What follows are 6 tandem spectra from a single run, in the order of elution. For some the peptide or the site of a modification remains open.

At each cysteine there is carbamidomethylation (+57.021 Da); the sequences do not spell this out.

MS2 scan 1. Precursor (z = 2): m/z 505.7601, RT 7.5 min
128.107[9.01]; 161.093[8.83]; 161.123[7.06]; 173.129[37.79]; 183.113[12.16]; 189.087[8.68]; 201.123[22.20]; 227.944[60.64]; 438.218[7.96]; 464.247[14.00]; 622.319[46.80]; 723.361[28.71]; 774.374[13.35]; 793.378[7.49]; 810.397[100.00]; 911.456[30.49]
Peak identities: int. TS-CO = 161.093, a2+ = 173.129, b2-H2O+ = 183.113, int. TS = 189.087, b2+ = 201.123, y4+ = 464.247, y6+ = 622.319, y7+ = 723.361, y8-NH3+ = 793.378, y8+ = 810.397, y9+ = 911.456
Interpretation: VTSTGTTTSR
Chance of being right: 0.99
Other contenders: -
Molecular formula: C39H71N13O18; Calculated monoisotopic mass: 1009.5040 Da; Share of listed intensity explained: 76%; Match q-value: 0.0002; Observed mass: 1009.506 Da

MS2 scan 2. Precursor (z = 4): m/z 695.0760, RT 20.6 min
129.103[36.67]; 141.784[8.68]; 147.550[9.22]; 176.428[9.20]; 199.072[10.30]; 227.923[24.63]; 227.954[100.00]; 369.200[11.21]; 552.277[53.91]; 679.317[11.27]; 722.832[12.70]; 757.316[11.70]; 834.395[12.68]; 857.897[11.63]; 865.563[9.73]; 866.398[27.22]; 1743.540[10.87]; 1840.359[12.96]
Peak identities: y7++ = 369.200, y5+ = 552.277, y12++ = 679.317, y13++ = 722.832, y8-H2O+ = 834.395, y16-NH3++ = 857.897, y16++ = 866.398
Interpretation: KTLEGATSEEGTESKTM[Oxidation]EDGKPEGHL
Chance of being right: 0.60
Other contenders: none of these [0.40]
Observed mass: 2776.275 Da

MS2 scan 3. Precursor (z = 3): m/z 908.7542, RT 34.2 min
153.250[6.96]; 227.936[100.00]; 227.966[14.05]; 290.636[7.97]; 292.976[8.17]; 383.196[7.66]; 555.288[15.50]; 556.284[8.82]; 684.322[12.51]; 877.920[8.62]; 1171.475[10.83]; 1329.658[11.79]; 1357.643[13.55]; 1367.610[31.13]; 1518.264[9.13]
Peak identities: y5+ = 555.288, y6+ = 684.322, y11+ = 1171.475, b13+ = 1357.643, y13+ = 1367.610
Interpretation: EGAAEPARVTEM[Oxidation]VPVDAADDEPGPER
Chance of being right: 0.60
Other contenders: none of these [0.40]
Observed mass: 2723.241 Da

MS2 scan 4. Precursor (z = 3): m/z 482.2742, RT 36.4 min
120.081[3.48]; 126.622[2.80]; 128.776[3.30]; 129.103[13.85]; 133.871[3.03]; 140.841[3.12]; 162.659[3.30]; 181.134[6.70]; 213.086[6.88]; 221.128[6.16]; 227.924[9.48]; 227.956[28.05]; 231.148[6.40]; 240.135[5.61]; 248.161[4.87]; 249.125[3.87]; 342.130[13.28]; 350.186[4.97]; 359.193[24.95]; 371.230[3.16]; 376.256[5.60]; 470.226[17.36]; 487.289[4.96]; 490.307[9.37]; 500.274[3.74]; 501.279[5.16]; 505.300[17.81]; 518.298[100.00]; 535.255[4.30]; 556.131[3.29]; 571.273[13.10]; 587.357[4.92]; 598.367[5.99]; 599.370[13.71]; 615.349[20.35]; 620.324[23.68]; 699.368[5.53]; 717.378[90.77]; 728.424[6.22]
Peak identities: imm. F = 120.081, y1-H2O+ = 129.103, int. PD = 213.086, y2+ = 248.161, int. PDE = 342.130, y6-H2O++ = 350.186, y6++ = 359.193, b3+ = 371.230, y3+ = 376.256, int. PDEK = 470.226, y4-H2O+ = 487.289, a4+ = 490.307, y4+ = 505.300, b4+ = 518.298, int. PDEKT = 571.273, a5+ = 587.357, b5+ = 615.349, y5+ = 620.324, y6-H2O+ = 699.368, y6+ = 717.378
Interpretation: KIEFPLPDEKTK
Chance of being right: 0.99
Other contenders: -
Molecular formula: C67H109N15O20; Calculated monoisotopic mass: 1443.7973 Da; Share of listed intensity explained: 76%; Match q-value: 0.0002; Observed mass: 1443.801 Da

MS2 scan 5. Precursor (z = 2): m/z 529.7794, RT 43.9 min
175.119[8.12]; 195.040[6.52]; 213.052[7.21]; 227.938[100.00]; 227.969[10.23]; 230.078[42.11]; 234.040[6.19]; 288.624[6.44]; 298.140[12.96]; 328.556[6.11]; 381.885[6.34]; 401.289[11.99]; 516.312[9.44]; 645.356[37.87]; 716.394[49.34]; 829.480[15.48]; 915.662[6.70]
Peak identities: y1+ = 175.119, b2-NH3+ = 213.052, b2+ = 230.078, y3+ = 401.289, y4+ = 516.312, y5+ = 645.356, y6+ = 716.394, y7+ = 829.480
Interpretation: DNLAEDILR
Chance of being right: 0.99
Other contenders: -
Molecular formula: C44H75N13O17; Calculated monoisotopic mass: 1057.5404 Da; Share of listed intensity explained: 53%; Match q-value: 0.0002; Protein match: Vimentin (Vim, E3VX82); Species: Heterocephalus glaber; Observed mass: 1057.544 Da

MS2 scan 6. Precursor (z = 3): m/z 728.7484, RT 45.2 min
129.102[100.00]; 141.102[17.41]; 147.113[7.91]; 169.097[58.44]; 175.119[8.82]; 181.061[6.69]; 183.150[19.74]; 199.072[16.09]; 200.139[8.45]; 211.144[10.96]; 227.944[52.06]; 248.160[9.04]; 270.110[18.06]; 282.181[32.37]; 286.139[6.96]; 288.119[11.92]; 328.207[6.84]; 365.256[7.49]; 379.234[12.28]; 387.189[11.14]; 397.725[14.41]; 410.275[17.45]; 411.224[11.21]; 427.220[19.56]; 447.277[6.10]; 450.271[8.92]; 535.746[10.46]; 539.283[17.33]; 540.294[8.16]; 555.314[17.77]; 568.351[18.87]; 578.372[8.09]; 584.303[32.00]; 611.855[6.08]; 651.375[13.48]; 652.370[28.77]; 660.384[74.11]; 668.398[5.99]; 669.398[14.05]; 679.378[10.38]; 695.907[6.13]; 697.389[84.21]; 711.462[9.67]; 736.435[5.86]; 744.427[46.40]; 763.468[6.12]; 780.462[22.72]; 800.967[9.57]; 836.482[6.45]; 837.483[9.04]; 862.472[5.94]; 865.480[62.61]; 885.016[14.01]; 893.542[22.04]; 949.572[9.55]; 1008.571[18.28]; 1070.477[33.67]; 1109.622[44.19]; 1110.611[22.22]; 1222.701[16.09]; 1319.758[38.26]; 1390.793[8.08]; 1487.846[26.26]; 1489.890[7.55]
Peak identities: y1-H2O+ = 129.102, int. PA-CO = 141.102, y1+ = 147.113, int. PA = 169.097, int. IP-CO = 183.150, b2-H2O+ = 199.072, int. AK = 200.139, int. IP = 211.144, y2+ = 248.160, b3-H2O+ = 270.110, int. PAI = 282.181, b3+ = 288.119, int. PAIP = 379.234, b8++ = 397.725, int. KPAI = 410.275, y3+ = 411.224, int. PLTD = 427.220, y7++ = 447.277, int. PAIPA = 450.271, y4+ = 539.283, y9++ = 555.314, b6+ = 584.303, y10++ = 611.855, y11-H2O++ = 651.375, y5+ = 652.370, y11++ = 660.384, int. PLTDLK = 668.398, a7+ = 669.398, b7-H2O+ = 679.378, y12++ = 695.907, b7+ = 697.389, y13++ = 744.427, y6+ = 780.462, y14++ = 800.967, y15++ = 836.482, a9+ = 837.483, b9+ = 865.480, y16++ = 885.016, y7+ = 893.542, y8+ = 1008.571, y9+ = 1109.622, y10+ = 1222.701, y11+ = 1319.758, y12+ = 1390.793, y13+ = 1487.846
Interpretation: [Acetyl]-SSAKPAIPAPLTDLKIQYTK
Chance of being right: 0.99
Other contenders: -
Molecular formula: C100H166N24O30; Calculated monoisotopic mass: 2183.2202 Da; Share of listed intensity explained: 81%; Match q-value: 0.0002; Observed mass: 2183.223 Da

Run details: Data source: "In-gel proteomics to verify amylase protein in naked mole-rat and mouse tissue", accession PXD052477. The study covers Mus musculus and Heterocephalus glaber. Tissue homogenized in RIPA, SDS-PAGE, gel bands (22-65 kDa) excised, reduced, alkylated, trypsin digested, StageTip cleanup; nanoLC C18 on Orbitrap Exploris 480 with FAIMS (-40/-60 V), DDA top 12. Sample details: extract: in-gel tryptic digest. The protease used was trypsin. Instrument = Orbitrap Exploris 480; fragmentation = HCD.